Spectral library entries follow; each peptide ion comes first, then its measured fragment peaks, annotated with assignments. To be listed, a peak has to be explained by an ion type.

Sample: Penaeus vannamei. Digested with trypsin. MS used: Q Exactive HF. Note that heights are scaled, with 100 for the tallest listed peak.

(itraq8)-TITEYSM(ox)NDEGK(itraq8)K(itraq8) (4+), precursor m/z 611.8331
(102.055, 20.1) "imm(E)";(136.076, 100.0) "imm(Y)";(406.257, 44.4) "b1";
(451.315, 60.5) "y1";(470.820, 35.3) "y3 2+";(519.344, 40.2) "b2";
(526.340, 11.0) "y4-H2O 2+";(535.343, 27.7) "y4 2+";(592.859, 18.4) "y5 2+";
(602.383, 23.4) "b3-H2O";(620.388, 17.7) "b3";(649.876, 35.5) "y6 2+";
(723.398, 10.3) "y7 2+";(731.426, 12.6) "b4-H2O";(734.916, 13.2) "y8-CH4SO 2+";
(749.432, 59.0) "b4";(766.913, 12.9) "y8 2+";(912.496, 12.9) "b5"
Est. probability: 99%